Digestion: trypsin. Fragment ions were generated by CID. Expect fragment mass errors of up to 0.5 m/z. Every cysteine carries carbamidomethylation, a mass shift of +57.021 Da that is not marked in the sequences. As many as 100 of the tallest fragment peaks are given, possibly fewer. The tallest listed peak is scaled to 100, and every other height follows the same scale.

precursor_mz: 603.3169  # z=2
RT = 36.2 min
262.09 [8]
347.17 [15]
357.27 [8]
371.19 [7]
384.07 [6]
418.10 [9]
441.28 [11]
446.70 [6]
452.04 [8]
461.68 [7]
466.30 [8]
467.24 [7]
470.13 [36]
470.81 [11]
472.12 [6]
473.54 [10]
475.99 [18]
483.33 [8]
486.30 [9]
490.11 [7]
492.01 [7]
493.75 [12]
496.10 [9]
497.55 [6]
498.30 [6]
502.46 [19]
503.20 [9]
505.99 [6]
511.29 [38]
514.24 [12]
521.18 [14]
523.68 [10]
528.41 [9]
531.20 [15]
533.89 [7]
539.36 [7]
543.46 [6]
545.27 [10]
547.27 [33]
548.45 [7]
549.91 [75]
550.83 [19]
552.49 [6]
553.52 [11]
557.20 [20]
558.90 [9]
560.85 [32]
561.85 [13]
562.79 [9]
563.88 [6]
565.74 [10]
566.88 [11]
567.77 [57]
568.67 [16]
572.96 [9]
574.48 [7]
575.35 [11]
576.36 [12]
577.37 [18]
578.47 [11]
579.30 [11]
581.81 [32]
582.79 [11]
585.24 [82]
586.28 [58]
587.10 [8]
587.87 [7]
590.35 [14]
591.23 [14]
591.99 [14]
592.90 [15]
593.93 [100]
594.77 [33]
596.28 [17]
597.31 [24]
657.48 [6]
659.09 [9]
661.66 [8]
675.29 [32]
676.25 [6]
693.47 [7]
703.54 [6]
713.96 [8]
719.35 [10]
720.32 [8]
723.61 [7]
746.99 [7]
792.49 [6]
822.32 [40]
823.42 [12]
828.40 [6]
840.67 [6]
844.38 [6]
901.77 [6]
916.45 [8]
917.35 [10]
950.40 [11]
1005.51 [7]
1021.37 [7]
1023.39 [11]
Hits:
#1 ALAQFQEATAR: very high, 99%
Modifications: none; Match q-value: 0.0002; Stretches of unproven order: T9-R11
Fragment assignments: 593.93: precursor-H2O 2+; 567.77: y10 2+; 822.32: y7; 511.29: y9 2+; 547.27: y5; 675.29: y6; 531.20: b5; 347.17: y3; 514.24: b5-NH3; 823.42: y7 isotope; 950.40: y8; 418.10: y4; 1021.37: y9; 548.45: y5 isotope; 676.25: y6 isotope